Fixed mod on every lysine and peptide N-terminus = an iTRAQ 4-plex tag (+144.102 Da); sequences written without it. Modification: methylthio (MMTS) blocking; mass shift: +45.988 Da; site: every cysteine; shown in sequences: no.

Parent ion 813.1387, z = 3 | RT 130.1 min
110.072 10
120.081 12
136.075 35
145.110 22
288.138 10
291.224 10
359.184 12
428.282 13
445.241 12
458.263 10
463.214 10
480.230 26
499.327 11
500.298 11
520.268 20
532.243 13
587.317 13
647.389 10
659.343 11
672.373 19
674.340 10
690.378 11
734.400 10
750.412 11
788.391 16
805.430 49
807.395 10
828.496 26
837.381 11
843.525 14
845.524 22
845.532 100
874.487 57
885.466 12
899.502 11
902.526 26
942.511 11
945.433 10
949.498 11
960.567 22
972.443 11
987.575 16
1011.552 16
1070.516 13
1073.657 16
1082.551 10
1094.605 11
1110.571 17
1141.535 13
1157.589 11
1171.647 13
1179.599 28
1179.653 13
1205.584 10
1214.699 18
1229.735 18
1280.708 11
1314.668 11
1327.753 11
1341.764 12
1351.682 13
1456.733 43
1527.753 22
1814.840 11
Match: EFLRDPHAIGAVLPSSPFLAR
Match confidence: 90%
Could also be: none close
Modified residues: only the fixed ones
Theoretical neutral mass: 2436.3399 Da
Error: +22.3 ppm
Bonds covered: 7 of 20
Order taken from the database: E1-D5, P6-H7, A11-V12, P14-R21
Fragment ions:
m/z 874.487: y8
m/z 805.430: b5
m/z 145.110: whole tag
m/z 520.268: b7++
m/z 672.373: y6-H2O
m/z 1214.699: y12
m/z 1110.571: b8
m/z 788.391: b5-NH3
m/z 987.575: y9
m/z 120.081: imm. F
m/z 885.466: b6-NH3
m/z 1327.753: y13
m/z 1280.708: b10
m/z 110.072: imm. H

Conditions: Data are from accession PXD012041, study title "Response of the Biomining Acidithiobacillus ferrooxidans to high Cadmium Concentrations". Organism(s): Acidithiobacillus ferrooxidans ATCC 53993. Experimental condition: strain: ATCC 53993; material: cells; itraq mix: control (114), adapted to 100 mM CdSO4 (115), 60 min shock in 75 mM CdSO4 (116). Cleaved with trypsin. Mass spectrometer: TripleTOF 5600.